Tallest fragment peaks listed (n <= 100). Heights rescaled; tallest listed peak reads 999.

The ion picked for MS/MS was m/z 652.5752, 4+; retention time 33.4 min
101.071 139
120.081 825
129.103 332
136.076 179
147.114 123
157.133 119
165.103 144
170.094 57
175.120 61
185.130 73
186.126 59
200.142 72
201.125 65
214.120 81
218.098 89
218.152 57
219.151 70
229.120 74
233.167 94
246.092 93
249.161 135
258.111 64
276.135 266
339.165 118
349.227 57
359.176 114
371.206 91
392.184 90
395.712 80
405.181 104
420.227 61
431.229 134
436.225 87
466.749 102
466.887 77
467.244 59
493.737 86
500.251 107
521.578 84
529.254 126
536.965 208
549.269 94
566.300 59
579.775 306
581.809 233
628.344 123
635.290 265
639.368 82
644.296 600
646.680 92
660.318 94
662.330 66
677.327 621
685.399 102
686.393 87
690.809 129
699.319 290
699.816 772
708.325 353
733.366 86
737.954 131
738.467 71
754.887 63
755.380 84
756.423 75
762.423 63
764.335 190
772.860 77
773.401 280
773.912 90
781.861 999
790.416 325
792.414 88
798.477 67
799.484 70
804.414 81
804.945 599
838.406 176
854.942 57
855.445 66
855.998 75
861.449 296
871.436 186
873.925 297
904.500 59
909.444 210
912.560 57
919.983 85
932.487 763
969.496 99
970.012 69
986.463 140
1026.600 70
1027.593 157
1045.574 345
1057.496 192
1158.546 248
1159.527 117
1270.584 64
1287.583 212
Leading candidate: KAGYEQIAAIFQETADNEKEH[Oxidation]AK (probable, 90%)
Modified residues: oxidation on H21
Molecular formula: C113H175N31O40
Monoisotopic mass: 2606.2613 Da
Error: +4.0 ppm
Intensity explained: 70%
Bond coverage: 19 of 22
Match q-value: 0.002
Neutral mass: 2606.272 Da
Order not fixed by the main ion series: K1-A2, G3-Y4, N17-E18
Ions assigned: {"147.114": "y1", "218.152": "y2", "371.206": "y3", "500.251": "y4", "628.344": "y5", "871.436": "y7", "436.225": "y7(2+)", "986.463": "y8", "493.737": "y8(2+)", "1057.496": "y9", "529.254": "y9(2+)", "1158.546": "y10", "579.775": "y10(2+)", "1287.583": "y11", "644.296": "y11(2+)", "708.325": "y12(2+)", "781.861": "y13(2+)", "521.578": "y13(3+)", "838.406": "y14(2+)", "873.925": "y15(2+)", "909.444": "y16(2+)", "200.142": "b2", "420.227": "b4", "549.269": "b5", "677.327": "b6", "339.165": "b6(2+)", "790.416": "b7", "395.712": "b7(2+)", "861.449": "b8", "431.229": "b8(2+)", "932.487": "b9", "466.749": "b9(2+)", "1045.574": "b10", "129.103": "y1-H2O", "201.125": "y2-NH3", "635.290": "y11-H2O(2+)", "699.319": "y12-H2O(2+)", "699.816": "y12-NH3(2+)", "772.860": "y13-H2O(2+)", "773.401": "b7-NH3", "762.423": "a7", "904.500": "a9", "157.133": "internal IA-CO", "185.130": "internal IA", "258.111": "internal EQ", "276.135": "internal FQ", "405.181": "internal FQE", "101.071": "immonium Q", "120.081": "immonium F", "136.076": "immonium Y"}

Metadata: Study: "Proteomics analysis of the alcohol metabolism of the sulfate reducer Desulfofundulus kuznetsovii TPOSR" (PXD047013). The sample originates from Desulfofundulus sp. TPOSR. The sample: strain: TPOSR (DSM 110707); genome: GCF_011393055.1; material: cells; treatment: lactate (20 mM) as electron donor; time: mid-exponential phase. Digest: trypsin. Measured on Orbitrap Exploris 480 (HCD).